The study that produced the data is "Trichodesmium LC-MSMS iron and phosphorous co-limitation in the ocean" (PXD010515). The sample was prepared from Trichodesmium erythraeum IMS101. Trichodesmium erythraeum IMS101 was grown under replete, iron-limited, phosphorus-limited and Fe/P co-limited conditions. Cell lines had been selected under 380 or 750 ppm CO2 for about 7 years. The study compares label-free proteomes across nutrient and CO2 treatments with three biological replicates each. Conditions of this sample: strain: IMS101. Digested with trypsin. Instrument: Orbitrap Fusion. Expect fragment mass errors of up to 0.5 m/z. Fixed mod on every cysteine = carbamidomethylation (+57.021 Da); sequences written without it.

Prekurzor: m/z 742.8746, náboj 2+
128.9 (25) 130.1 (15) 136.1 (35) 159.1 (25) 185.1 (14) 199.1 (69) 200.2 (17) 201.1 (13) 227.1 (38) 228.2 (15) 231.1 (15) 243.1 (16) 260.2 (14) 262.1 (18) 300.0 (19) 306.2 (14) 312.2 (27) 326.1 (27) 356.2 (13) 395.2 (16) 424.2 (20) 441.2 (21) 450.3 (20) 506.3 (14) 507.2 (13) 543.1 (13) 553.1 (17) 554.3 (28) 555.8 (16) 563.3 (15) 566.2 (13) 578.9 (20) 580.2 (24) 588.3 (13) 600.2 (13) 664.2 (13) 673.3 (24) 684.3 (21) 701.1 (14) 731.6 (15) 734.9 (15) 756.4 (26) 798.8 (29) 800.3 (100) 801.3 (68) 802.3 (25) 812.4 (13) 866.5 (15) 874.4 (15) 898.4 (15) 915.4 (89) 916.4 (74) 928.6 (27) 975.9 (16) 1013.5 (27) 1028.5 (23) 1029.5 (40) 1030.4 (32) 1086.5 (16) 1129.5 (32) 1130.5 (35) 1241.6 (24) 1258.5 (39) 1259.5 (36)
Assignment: LLETLDGYNYGAR (confident, 99%)
Molecular formula: C66H101N17O22 | Calculated mass: 1483.7307 Da | Bonds covered: 6 of 12 | Measured neutral mass: 1483.735 Da
Labelled peaks: 800.3: y7 | 915.4: y8 | 199.1: a2 | 1258.5: y11 | 227.1: b2 | 1259.5: y11 isotope | 136.1: imm(Y) | 1129.5: y10 | 580.2: y5 | 1028.5: y9 | 563.3: y5-NH3 | 356.2: b3